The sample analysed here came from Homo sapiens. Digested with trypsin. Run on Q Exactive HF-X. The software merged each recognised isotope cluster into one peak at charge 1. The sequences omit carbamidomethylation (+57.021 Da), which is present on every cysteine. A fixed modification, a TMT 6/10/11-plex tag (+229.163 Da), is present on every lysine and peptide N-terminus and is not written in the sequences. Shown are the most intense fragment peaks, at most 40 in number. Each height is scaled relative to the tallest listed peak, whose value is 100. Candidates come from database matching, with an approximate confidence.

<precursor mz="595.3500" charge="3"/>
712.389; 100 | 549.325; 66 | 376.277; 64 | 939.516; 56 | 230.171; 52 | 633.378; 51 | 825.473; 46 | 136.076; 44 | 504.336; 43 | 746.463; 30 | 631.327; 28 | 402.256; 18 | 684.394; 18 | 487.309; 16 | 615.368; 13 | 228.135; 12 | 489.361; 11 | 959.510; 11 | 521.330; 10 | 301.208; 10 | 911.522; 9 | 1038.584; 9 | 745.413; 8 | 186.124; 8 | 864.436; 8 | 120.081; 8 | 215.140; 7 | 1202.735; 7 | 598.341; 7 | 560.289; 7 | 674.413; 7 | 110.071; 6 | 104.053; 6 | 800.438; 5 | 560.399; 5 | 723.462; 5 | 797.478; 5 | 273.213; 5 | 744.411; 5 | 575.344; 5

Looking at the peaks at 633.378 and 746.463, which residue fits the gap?
For a gap of 113.085, the match is leucine or isoleucine (L/I), with residue mass 113.084.

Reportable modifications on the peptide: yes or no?
The answer is no.

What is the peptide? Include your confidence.
ATFYLNVLEQK
Confidence: 0.99

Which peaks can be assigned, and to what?
y1 at 376.277, y2 at 504.336, y3 at 633.378, y4 at 746.463, b1 at 301.208, b2 at 402.256, b3 at 549.325, b4 at 712.389, b5 at 825.473, b6 at 939.516, b7 at 1038.584, y2-NH3 at 487.309, y3-H2O at 615.368, a1 at 273.213, a3 at 521.330, a4 at 684.394, a5 at 797.478, a6 at 911.522, int(LN) at 228.135, imm F at 120.081, imm Y at 136.076, tag ion at 230.171

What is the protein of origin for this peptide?
Coatomer subunit gamma-1 (COPG1, Q9Y678), residues 528 to 538.